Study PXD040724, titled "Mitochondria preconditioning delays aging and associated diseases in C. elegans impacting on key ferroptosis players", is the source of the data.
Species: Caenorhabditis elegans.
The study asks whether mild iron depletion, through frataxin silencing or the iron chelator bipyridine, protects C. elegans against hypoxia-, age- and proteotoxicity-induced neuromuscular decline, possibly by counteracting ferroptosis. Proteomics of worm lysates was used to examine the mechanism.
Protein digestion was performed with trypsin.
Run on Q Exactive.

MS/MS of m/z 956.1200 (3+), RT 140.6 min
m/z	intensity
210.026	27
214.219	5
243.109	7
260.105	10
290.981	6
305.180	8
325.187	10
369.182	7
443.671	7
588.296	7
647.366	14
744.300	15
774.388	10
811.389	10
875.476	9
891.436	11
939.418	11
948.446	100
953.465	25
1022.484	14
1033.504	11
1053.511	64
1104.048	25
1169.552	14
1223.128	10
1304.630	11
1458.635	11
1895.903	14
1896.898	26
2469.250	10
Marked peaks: 948.446 y16^2 | 1053.511 y18^2 | 1896.898 y16 isotope | 1104.048 y19^2 | 953.465 b9-H2O | 744.300 b7-NH3 | 1895.903 y16 | 1169.552 y10 | 647.366 y6 | 1022.484 y9 | 891.436 y8 | 1458.635 y12 | 260.105 b2 | 325.187 int PLN | 305.180 y3 | 243.109 int NQ
Sequence: QMSANQTPIPLNIEC[+57.0215]FMEDKDVTGK
Estimated probability: 0.90
Mods: carbamidomethylation on C15
Calculated monoisotopic mass: 2865.3347 Da
Precursor error: +1.2 ppm
Share of listed intensity explained: 72%
Bonds covered: 10 of 24
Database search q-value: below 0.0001
Protein match: Heat shock protein 110 (hsp-110, Q05036)
Location: 278-302
Precursor neutral mass: 2865.338 Da